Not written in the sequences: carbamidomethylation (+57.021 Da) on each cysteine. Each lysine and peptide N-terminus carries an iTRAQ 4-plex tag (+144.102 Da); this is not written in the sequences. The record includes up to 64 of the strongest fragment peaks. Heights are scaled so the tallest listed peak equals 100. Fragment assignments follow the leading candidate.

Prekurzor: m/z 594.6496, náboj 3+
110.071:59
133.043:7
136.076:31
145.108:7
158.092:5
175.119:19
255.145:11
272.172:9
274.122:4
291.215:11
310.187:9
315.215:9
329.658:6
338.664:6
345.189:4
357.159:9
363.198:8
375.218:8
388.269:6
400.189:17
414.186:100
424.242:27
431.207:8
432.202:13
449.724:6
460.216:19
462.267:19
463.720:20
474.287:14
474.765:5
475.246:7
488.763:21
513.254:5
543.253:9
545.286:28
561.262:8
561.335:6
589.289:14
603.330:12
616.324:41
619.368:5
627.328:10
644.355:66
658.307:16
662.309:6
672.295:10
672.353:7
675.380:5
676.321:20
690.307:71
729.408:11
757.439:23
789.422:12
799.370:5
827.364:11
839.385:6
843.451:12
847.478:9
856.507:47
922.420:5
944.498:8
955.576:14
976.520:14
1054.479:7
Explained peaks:
- y1, 175.119
- y5, 644.355
- y6, 757.439
- y7, 856.507
- y8, 955.576
- b2, 345.189
- b3, 460.216
- b4, 561.262
- b5, 690.307
- b6, 827.364
- b6^2, 414.186
- b7^2, 463.720
- b8^2, 513.254
- y1-NH3, 158.092
- y3-NH3, 431.207
- y5-NH3, 627.328
- b4-H2O, 543.253
- b5-H2O, 672.295
- a5, 662.309
- a6, 799.370
- internal-CL, 274.122
- internal-PVC, 357.159
- immonium H, 110.071
- immonium C(cam), 133.043
- cleaved tag, 145.108
Best match: AEDTEHVVIPVCLR
Match confidence: 99%
Modified residues: only the fixed ones; Calculated mass: 1780.9264 Da; Protein match: Ubiquitin carboxyl-terminal hydrolase 15 (Usp15, Q8R5H1); Location: 559-572; Neutral mass: 1780.927 Da; Order not shown by the fragments: A1-E2, P10-L13

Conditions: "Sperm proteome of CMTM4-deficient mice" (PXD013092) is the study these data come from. The sample was obtained from Mus musculus. Recorded for this sample: material: sperm; itraq mix: Cmtm4 knockout and wild type. Enzymatic digestion was performed using trypsin. The instrument in this experiment was Q Exactive.